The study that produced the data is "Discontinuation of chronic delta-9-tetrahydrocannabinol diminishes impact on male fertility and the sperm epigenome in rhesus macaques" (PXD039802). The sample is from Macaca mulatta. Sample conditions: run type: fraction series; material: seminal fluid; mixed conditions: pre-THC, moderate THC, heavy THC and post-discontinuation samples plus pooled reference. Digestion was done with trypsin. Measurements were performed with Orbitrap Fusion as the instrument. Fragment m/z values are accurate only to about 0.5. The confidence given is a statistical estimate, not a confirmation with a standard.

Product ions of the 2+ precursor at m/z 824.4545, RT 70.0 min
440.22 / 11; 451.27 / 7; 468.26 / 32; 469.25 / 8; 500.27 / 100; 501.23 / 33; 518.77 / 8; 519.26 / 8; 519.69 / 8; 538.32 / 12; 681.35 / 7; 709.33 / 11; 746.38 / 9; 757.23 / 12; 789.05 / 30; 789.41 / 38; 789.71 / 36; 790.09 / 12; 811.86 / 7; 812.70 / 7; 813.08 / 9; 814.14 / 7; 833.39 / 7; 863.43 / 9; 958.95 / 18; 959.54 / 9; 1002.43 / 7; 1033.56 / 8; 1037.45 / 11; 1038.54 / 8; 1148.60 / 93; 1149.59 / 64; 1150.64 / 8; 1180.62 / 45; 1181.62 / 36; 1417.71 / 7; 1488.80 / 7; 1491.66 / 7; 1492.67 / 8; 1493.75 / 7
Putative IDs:
1) [TMTpro]-YPANIAVDPVER - 0.90
Mods: a TMTpro tag on the N-terminus
Calculated monoisotopic mass: 1646.8953 Da
Mass error: -0.5 ppm
Intensity explained: 57%
Cleavages seen: 4 of 11
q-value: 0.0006
Measured neutral mass: 1646.894 Da
Residues the ladder does not order: P2-I5, A6-V7, P9-R12
Fragment assignments: {"a1": 440.22, "b1": 468.26, "b1 M+1": 469.25, "y4": 500.27, "y4 M+1": 501.23, "b5": 863.43, "b7": 1033.56, "b8": 1148.60, "b8 M+1": 1149.59, "y11": 1180.62, "y11 M+1": 1181.62}